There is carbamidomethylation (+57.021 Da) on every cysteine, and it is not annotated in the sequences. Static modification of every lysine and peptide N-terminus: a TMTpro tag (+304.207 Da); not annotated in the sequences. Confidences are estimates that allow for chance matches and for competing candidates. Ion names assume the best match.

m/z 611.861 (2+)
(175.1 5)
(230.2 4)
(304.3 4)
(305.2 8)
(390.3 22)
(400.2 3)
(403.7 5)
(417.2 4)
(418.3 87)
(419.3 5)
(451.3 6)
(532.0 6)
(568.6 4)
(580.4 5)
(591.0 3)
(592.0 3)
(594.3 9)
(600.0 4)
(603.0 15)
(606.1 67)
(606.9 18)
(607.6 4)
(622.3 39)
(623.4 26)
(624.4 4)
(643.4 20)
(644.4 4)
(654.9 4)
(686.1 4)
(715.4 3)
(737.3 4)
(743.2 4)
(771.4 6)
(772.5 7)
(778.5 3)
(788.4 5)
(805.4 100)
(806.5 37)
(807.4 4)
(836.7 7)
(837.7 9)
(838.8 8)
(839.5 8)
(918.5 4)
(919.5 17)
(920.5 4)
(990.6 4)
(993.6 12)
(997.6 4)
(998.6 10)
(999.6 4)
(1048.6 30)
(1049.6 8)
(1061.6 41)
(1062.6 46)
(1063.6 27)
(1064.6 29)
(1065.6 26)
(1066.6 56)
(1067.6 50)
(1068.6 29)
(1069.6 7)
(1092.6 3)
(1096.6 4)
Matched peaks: y1 = 175.1 | y2 = 304.3 | y3 = 417.2 | y4 = 580.4 | y6 = 805.4 | b1 = 418.3 | b3 = 643.4 | b5 = 919.5 | b6 = 1048.6 | y3-NH3 = 400.2 | a1 = 390.3 | a4 = 778.5 | prec-H2O(2+) = 603.0 | b1 isotope = 419.3 | b3 isotope = 644.4 | b5 isotope = 920.5 | b6 isotope = 1049.6
Match: LPQYLER
Confidence: 0.95
PTMs: only the fixed ones
Formula: C50[13C]7H92N12[15N]2O15
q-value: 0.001
Precursor neutral mass: 1221.707 Da

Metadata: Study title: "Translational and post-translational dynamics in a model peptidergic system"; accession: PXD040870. Sample: Rattus norvegicus. Sample conditions: strain: Sprague Dawley; material: supraoptic nucleus (neuronal cell bodies); group: treatments mixed within TMT plex: control and 48 h water deprivation; fraction: 13. The proteins had been digested by trypsin. Recorded with CID fragmentation (instrument: Orbitrap Fusion Lumos). Fragment masses are of low resolution, good to about 0.5 m/z.